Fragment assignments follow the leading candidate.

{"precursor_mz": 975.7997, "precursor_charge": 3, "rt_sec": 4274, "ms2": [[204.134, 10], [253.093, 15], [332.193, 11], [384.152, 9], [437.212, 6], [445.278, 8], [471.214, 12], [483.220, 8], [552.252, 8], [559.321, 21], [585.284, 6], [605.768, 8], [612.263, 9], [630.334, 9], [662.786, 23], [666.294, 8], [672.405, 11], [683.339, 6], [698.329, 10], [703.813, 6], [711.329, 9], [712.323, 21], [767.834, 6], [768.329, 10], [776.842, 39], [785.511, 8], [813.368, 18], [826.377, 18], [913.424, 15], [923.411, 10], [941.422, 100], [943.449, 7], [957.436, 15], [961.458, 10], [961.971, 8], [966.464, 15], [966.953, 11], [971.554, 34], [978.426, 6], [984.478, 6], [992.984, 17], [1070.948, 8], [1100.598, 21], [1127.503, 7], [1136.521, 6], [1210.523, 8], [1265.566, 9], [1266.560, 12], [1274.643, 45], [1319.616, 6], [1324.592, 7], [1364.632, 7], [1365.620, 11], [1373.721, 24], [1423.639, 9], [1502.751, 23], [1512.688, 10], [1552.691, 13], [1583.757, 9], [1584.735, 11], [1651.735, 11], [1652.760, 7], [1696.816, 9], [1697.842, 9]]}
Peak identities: y2+ 204.134, y3+ 332.193, internal PGDN 384.152, y4+ 445.278, b7++ 471.214, internal PGDNV 483.220, b4+ 552.252, y5+ 559.321, b10++ 605.768, internal PGDNVE 612.263, b11++ 662.786, b5+ 666.294, y6+ 672.405, b12-NH3++ 703.813, b12++ 712.323, b13-H2O++ 767.834, b13-NH3++ 768.329, b13++ 776.842, b6+ 813.368, b14++ 826.377, a7+ 913.424, b7-H2O+ 923.411, b7+ 941.422, y9+ 971.554, y18-NH3++ 984.478, y18++ 992.984, b18++ 1070.948, y10+ 1100.598, b19++ 1127.503, b10+ 1210.523, y11+ 1274.643, y12+ 1373.721, b12+ 1423.639, y13+ 1502.751, b13+ 1552.691, b14+ 1651.735, y15-H2O+ 1697.842
First choice: EREHNFQPGDNVEVC(+71.04)EGELINLQGK (firm)
Modified residues: propionamide on C15
Chemical formula: C123H193N37O44S
Calculated mass: 2924.3723 Da
Precursor mass error: +1.7 ppm
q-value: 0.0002
Source protein: Transcription elongation factor SPT5 (SUPT5H, O00267)
Residues: 415-439
Organism: Homo sapiens
Residues the ladder does not order: E1-H4, P8-D10, G17-E18, G24-K25

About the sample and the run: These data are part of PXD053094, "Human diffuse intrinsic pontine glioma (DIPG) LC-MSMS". The origin of the sample is Homo sapiens. Sample details: material: anti-Flag immunoprecipitate from whole-cell lysate; extract: Flag affinity pull-down, SDS-PAGE gel bands. Digestion enzyme: trypsin. Fragment spectra were generated by HCD and measured on Q Exactive HF.